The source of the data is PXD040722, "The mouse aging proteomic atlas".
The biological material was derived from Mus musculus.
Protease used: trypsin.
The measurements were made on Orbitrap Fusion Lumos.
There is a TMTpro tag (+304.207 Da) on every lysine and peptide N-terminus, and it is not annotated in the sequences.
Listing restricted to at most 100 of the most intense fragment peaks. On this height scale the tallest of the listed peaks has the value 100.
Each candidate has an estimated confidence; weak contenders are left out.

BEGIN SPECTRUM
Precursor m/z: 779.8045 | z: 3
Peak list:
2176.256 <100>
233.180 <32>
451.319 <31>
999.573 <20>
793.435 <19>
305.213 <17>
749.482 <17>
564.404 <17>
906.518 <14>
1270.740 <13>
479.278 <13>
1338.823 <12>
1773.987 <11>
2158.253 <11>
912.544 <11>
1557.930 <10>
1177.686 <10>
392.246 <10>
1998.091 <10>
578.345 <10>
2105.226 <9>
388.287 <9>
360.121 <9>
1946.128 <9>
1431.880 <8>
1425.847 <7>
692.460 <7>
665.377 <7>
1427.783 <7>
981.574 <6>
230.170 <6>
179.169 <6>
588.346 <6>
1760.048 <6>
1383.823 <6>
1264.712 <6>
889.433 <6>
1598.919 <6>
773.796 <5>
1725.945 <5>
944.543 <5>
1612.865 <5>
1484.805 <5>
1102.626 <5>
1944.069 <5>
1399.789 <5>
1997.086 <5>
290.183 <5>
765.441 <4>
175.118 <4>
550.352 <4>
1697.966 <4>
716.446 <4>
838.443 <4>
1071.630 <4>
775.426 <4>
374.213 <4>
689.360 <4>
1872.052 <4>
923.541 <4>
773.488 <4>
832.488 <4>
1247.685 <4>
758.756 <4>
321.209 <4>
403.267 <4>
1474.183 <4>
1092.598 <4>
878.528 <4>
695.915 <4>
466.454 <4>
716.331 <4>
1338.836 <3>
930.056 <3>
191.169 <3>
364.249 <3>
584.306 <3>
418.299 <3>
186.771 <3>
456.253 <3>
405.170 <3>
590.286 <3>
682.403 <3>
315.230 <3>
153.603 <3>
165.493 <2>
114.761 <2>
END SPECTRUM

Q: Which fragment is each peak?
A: 451.32 = y1; 999.57 = y6; 793.44 = b5; 305.21 = whole tag; 749.48 = y4; 564.40 = y2; 906.52 = b6; 479.28 = b2; 1338.82 = b7; 1773.99 = b11; 912.54 = y5; 392.25 = b1; 578.35 = b3; 1946.13 = y12; 1431.88 = y7; 1425.85 = b8; 692.46 = y3; 665.38 = b4; 981.57 = y6-H2O; 1760.05 = y10; 773.80 = precursor-H2O^3; 765.44 = a5; 550.35 = a3; 716.45 = y7^2; 775.43 = b5-H2O; 878.53 = a6; 930.06 = y11^2; 364.25 = a1

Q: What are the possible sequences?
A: SSVSQIKSYGQLK
Probability correct: 0.99